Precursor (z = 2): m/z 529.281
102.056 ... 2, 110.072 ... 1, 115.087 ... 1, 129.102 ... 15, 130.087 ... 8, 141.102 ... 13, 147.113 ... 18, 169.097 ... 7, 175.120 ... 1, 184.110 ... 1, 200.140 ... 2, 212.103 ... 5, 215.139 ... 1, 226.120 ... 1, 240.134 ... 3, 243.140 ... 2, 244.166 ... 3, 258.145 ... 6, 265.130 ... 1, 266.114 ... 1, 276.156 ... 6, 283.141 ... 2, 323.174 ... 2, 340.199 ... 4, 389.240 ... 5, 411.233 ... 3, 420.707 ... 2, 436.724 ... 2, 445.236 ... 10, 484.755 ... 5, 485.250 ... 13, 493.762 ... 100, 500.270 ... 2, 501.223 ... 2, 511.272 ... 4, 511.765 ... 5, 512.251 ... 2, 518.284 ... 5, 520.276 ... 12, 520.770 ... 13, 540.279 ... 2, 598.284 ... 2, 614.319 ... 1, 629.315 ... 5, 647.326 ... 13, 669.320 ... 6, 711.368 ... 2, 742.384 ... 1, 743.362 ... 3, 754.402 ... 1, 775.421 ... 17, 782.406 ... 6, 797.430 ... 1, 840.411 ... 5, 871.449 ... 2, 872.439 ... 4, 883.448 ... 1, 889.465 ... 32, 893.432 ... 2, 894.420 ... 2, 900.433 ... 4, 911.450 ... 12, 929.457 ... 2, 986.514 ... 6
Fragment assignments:
imm(E) 102.056
y1-H2O+ 129.102
y1-NH3+ 130.087
a2+ 141.102
y1+ 147.113
b2+ 169.097
internal-PN-CO 184.110
internal-PN 212.103
y2-H2O+ 258.145
b3-H2O+ 265.130
b3-NH3+ 266.114
y2+ 276.156
b3+ 283.141
internal-PNK 340.199
y3+ 389.240
b4+ 411.233
y7-NH3++ 436.724
y7++ 445.236
y8-H2O++ 484.755
y8-NH3++ 485.250
y8++ 493.762
y4-H2O+ 500.270
internal-EELE 501.223
y4+ 518.284
p-H2O++ 520.276
p-NH3++ 520.770
b5+ 540.279
internal-PNKEE 598.284
y5-H2O+ 629.315
y5+ 647.326
b6+ 669.320
internal-PNKEEL 711.368
y6+ 775.421
b7+ 782.406
y7-H2O+ 871.449
y7-NH3+ 872.439
a8+ 883.448
y7+ 889.465
b8-H2O+ 893.432
b8-NH3+ 894.420
b8+ 911.450
y8+ 986.514
Proposed peptides: {"APNKEELEK": "very strong"}
Matched intensity: 88% | From protein: Transketolase, N terminal half (MMP1115, Q6LY76) | Residues: 261-269 | Residues whose order the peaks leave open: none

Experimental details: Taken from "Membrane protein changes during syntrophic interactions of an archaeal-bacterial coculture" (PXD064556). The study's record names Nitratidesulfovibrio vulgaris str. Hildenborough and Methanococcus maripaludis S2. Sample conditions: treatment: monoculture; material: whole cells; medium: CCMA medium, anaerobic, 37 °C; time: stationary phase. Digestion: trypsin. These are HCD spectra acquired on Orbitrap Exploris 480.